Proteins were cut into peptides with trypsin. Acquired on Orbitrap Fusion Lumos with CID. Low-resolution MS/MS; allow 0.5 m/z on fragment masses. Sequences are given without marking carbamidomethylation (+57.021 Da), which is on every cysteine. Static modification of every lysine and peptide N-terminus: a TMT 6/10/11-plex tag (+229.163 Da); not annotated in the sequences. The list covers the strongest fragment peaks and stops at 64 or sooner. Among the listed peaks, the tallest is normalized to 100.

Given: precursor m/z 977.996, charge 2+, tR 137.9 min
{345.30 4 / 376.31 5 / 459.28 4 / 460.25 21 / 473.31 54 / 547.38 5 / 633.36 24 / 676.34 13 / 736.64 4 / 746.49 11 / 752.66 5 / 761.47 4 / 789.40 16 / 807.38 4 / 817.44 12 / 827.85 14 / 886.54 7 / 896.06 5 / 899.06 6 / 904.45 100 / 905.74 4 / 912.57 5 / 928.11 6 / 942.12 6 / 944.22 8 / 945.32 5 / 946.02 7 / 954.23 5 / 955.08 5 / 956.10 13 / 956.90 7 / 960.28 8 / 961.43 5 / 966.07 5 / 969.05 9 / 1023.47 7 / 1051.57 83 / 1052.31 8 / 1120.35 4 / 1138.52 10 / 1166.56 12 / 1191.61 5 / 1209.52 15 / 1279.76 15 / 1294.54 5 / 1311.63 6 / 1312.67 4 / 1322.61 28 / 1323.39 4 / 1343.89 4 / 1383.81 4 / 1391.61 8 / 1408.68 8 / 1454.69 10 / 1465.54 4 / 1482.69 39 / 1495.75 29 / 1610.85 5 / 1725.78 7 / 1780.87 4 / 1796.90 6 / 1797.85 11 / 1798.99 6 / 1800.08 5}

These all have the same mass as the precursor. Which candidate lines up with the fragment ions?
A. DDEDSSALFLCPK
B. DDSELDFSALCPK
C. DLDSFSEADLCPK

Option B.

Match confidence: near certain
Interpreted peaks:
y1 376.31
y2 473.31
y3 633.36
y4 746.49
y5 817.44
y7 1051.57
y8 1166.56
y9 1279.76
y10 1408.68
y11 1495.75
y12 1610.85
b1 345.30
b2 460.25
b3 547.38
b4 676.34
b5 789.40
b8 1138.52
b9 1209.52
b10 1322.61
b11 1482.69
y10-NH3 1391.61
b9-H2O 1191.61
a5 761.47
a7 1023.47
a11 1454.69
y6 or b6 904.45
prec-H2O 2+ 969.05